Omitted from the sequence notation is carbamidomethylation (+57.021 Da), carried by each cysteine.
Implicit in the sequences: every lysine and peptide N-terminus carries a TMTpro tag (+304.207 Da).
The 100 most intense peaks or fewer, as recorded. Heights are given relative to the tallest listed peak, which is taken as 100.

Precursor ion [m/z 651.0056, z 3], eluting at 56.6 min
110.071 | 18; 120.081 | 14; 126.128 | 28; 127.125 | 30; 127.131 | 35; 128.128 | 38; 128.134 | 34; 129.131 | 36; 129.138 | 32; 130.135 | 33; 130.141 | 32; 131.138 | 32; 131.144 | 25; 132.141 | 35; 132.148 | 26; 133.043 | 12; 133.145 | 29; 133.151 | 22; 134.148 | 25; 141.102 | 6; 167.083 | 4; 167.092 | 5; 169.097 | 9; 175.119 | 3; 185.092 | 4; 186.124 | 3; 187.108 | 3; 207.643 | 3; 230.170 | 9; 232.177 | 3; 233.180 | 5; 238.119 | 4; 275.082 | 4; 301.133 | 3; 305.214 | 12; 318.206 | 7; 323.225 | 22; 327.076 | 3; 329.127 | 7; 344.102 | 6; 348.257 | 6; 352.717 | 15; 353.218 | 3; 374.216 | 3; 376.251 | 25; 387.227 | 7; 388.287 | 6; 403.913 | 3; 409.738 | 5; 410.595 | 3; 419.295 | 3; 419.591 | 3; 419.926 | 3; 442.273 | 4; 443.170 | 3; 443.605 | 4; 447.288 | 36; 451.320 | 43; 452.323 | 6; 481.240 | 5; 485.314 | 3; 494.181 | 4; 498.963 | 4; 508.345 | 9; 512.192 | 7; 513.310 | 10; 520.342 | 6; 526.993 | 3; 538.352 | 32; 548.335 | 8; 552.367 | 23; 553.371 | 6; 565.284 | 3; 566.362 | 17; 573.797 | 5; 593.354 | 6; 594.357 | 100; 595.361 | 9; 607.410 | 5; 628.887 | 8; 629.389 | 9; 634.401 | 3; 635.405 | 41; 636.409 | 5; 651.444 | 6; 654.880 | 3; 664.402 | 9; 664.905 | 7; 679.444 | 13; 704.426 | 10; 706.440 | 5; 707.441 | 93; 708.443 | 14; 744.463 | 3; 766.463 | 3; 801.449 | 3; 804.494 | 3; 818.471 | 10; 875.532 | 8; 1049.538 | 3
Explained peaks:
- imm(F), 120.081
- reporter ion, 126.128
- reporter ion, 127.125
- reporter ion, 127.131
- reporter ion, 128.128
- reporter ion, 128.134
- reporter ion, 129.131
- reporter ion, 129.138
- reporter ion, 130.135
- reporter ion, 130.141
- reporter ion, 131.138
- reporter ion, 131.144
- reporter ion, 132.141
- reporter ion, 132.148
- imm(C(cam)), 133.043
- reporter ion, 133.145
- reporter ion, 133.151
- reporter ion, 134.148
- internal-PA-CO, 141.102
- internal-PS-H2O, 167.083
- internal-PA, 169.097
- internal-PS, 185.092
- internal-CN, 275.082
- tag ion, 305.214
- y3²⁺, 318.206
- internal-PAC, 329.127
- a1, 348.257
- y4-H3PO4²⁺, 352.717
- y4-H3PO4²⁺+i, 353.218
- b1, 376.251
- y5-H3PO4²⁺, 409.738
- a2, 419.295
- internal-PACN, 443.170
- b2, 447.288
- y1, 451.320
- y1+i, 452.323
- y2-H2O, 520.342
- y2, 538.352
- a3, 566.362
- y8-H3PO4²⁺, 573.797
- b3, 594.357
- b3+i, 595.361
- y3, 635.405
- y3+i, 636.409
- a4, 679.444
- y4-H3PO4, 704.426
- b4, 707.441
- b4+i, 708.443
- b5, 804.494
- y5-H3PO4, 818.471
- b6, 875.532
- y7-H3PO4, 1049.538
Best hit: AAFLPACNS[+79.9663]PSK
Confidence: 0.99
Formula: C71[13C]14H138N17[15N]4O26PS
Theoretical neutral mass: 1949.9931 Da
Precursor error: +0.9 ppm
Share of listed intensity explained: 79%
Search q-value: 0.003
From protein: C2 domain-containing protein 5 (C2CD5, Q86YS7)
Observed mass: 1949.995 Da

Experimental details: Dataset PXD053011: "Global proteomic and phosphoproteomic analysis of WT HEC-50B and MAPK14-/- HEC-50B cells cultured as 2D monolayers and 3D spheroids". The analysed material came from Homo sapiens. The protein sample was treated with trypsin for digestion. MS/MS on Orbitrap Exploris 480, fragmentation by HCD.